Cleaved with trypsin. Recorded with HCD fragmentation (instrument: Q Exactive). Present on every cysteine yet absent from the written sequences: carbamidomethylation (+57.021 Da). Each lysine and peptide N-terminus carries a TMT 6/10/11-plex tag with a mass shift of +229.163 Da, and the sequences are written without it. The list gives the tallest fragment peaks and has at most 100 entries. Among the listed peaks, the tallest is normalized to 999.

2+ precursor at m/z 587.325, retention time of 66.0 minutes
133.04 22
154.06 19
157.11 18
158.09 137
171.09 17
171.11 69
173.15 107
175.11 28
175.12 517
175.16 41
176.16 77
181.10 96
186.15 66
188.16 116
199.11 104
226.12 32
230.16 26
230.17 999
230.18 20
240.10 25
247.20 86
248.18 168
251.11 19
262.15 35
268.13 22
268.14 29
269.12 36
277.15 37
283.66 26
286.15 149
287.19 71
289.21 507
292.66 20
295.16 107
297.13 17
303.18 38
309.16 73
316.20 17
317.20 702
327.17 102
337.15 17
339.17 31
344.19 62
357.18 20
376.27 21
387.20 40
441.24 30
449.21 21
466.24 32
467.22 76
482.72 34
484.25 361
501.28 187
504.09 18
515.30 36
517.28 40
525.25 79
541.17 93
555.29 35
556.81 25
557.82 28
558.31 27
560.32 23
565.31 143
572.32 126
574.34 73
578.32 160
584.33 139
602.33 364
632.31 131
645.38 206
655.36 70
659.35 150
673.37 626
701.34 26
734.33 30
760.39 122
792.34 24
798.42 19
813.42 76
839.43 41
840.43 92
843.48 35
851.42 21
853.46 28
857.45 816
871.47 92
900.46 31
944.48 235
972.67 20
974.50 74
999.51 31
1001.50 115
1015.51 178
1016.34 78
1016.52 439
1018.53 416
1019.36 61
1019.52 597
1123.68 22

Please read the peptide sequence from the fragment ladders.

The precursor at m/z 587.325 with charge 2+ has a neutral mass of 1172.635 Da.

The y series goes from the C-terminus, and its starting value is water plus a proton (19.018):
y1 175.12: +156.10 = R
y2 303.18: +128.06 = Q
y4 501.28: +198.10 = maybe P + T; order not shown
y5 572.32: +71.04 = A
y6 659.35: +87.03 = S
y7 760.39: +101.04 = T
y8 857.45: +97.06 = P
Difference between MH+ and the last y ion: 316.19 = S with the terminal +229.16

b ions in order from the N-terminus, measured from a proton (1.007):
b1 317.20: +316.19 = S with the terminal +229.16
b3 515.30: +198.10 = maybe P + T; order not shown
b4 602.33: +87.03 = S
b5 673.37: +71.04 = A
b7 871.47: +198.10 = maybe P + T; order not shown
From the final b ion to the whole peptide (MH+ minus water): 284.16 = maybe Q + R; order not shown

Partial sequence: SPTSA{198.10}QR.

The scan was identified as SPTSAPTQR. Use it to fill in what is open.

198.10 Da is PT, whose residues add up to 198.100.
Its calculated mass is 1172.635 Da, and the precursor gives 1172.635.

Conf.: high, 99%
What each peak is: 157.11 [y1-H2O], 158.09 [y1-NH3], 171.11 [int. PT-CO], 175.12 [y1], 181.10 [int. PT-H2O], 199.11 [int. PT], 230.17 [tag ion], 286.15 [y2-NH3], 289.21 [a1], 303.18 [y2], 309.16 [int. PTQ-H2O], 317.20 [b1], 327.17 [int. PTQ], 357.18 [int. PTSA], 387.20 [y3-NH3], 484.25 [y4-NH3], 501.28 [y4], 515.30 [b3], 555.29 [y5-NH3], 572.32 [y5], 574.34 [a4], 578.32 [precursor-H2O^2], 584.33 [b4-H2O], 602.33 [b4], 645.38 [a5], 655.36 [b5-H2O], 659.35 [y6], 673.37 [b5], 760.39 [y7], 839.43 [y8-H2O], 840.43 [y8-NH3], 843.48 [a7], 853.46 [b7-H2O], 857.45 [y8], 871.47 [b7]